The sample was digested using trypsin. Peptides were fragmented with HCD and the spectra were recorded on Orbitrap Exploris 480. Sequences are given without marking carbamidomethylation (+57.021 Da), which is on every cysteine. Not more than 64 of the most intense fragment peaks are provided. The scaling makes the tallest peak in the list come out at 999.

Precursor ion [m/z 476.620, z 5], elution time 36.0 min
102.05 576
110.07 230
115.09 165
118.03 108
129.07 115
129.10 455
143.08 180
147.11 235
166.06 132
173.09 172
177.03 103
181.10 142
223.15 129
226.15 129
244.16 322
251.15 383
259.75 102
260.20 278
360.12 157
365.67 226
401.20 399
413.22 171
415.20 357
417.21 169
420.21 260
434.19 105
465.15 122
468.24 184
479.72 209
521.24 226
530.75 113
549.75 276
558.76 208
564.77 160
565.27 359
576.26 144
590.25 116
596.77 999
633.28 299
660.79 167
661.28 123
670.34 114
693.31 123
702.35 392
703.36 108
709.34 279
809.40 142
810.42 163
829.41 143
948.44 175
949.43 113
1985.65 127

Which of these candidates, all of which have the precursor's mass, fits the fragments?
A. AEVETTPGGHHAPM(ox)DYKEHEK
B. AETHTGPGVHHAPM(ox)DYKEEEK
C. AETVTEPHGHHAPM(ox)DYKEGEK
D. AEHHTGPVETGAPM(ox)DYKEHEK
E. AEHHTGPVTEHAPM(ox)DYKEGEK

D. b and y ions matched in the spectrum: 7 for A, 2 for B, 4 for C, 14 for D and 7 for E.

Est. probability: 99%
Peak assignments:
102.05 → E immonium
110.07 → H immonium
129.10 → y1-H2O
147.11 → y1
173.09 → a2
360.12 → internal PM(ox)D
365.67 → b7^2
413.22 → y3
415.20 → b8^2
417.21 → y6^2
479.72 → b9^2
521.24 → b10-H2O^2
549.75 → b11-H2O^2
558.76 → b11^2
564.77 → y9-CH4SO^2
576.26 → b5
596.77 → y9^2
633.28 → b6
660.79 → y11^2
670.34 → y5
829.41 → b8
948.44 → y7